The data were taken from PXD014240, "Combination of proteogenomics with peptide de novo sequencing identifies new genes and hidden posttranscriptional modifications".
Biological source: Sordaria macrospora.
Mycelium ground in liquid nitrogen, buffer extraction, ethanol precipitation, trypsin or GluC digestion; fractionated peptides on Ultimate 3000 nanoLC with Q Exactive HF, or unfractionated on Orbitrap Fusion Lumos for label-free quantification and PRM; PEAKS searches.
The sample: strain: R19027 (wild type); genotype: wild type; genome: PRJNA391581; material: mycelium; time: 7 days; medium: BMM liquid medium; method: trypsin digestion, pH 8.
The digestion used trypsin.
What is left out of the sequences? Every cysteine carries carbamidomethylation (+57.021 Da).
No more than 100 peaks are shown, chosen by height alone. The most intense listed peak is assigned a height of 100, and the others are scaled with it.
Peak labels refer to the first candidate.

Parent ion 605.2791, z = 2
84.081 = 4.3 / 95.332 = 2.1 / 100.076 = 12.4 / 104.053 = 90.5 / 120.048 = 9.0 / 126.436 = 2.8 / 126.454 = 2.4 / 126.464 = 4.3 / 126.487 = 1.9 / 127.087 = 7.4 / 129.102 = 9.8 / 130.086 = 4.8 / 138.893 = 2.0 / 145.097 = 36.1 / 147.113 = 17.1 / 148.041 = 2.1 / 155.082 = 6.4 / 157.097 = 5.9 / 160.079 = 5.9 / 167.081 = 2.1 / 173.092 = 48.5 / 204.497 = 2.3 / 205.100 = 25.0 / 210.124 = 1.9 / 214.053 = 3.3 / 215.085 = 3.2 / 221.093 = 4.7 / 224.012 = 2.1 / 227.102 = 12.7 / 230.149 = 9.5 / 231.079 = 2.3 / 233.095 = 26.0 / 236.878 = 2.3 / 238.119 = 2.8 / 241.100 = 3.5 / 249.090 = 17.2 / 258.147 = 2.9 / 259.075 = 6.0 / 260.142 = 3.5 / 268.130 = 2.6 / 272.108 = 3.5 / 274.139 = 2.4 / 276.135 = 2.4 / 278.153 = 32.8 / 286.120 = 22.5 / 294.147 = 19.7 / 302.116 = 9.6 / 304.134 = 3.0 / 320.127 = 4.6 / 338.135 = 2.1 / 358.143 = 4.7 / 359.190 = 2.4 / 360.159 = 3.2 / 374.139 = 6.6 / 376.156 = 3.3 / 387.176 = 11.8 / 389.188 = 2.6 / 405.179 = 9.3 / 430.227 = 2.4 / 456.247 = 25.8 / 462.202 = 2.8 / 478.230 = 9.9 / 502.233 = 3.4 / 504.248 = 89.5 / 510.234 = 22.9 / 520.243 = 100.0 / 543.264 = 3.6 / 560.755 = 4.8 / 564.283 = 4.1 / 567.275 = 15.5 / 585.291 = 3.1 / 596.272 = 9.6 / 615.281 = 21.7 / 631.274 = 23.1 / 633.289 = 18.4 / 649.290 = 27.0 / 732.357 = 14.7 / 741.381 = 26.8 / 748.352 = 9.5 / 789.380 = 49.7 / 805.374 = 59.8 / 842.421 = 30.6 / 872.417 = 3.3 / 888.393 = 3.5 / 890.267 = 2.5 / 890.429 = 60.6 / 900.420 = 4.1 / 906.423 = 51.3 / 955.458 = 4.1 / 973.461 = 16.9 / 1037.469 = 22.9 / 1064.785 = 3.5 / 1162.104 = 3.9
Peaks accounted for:
imm K-NH3	84.08
imm M	104.05
y1-H2O	129.10
y1-NH3	130.09
a2	145.10
y1	147.11
b2-H2O	155.08
internal-GV	157.10
b2	173.09
internal-TM-CO	205.10
internal-TM-H2O	215.09
internal-EP	227.10
y2-CH4SO	230.15
internal-TM	233.10
internal-TGV	258.15
a3	276.14
b3-H2O	286.12
y2	294.15
b3	304.13
y3-CH4SO	359.19
internal-PEM(+15.99)	374.14
b4	405.18
y4-CH4SO	456.25
b5	462.20
y4-H2O	502.23
y9-H2O 2+	510.23
y4	520.24
b6-H2O	543.26
y10-H2O 2+	560.76
y5-CH4SO	585.29
precursor-H2O 2+	596.27
y5-H2O	631.27
y5	649.29
y7-CH4SO	741.38
y6	748.35
y7	805.37
y8-CH4SO	842.42
y8	906.42
y9-CH4SO	973.46
y9	1037.47
What it could be: {"ATMTGVEPEM(+15.99)K": "probable", "ATM(+15.99)TGVEPEMK": "unlikely"}
Same sequence; the site is what is uncertain.
PTMs: oxidation on M10; Monoisotopic mass: 1208.5417 Da; Error: +1.6 ppm; Intensity explained: 62%; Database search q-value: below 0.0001; Precursor neutral mass: 1208.544 Da; Residues whose order the peaks leave open: A1-T2, P8-E9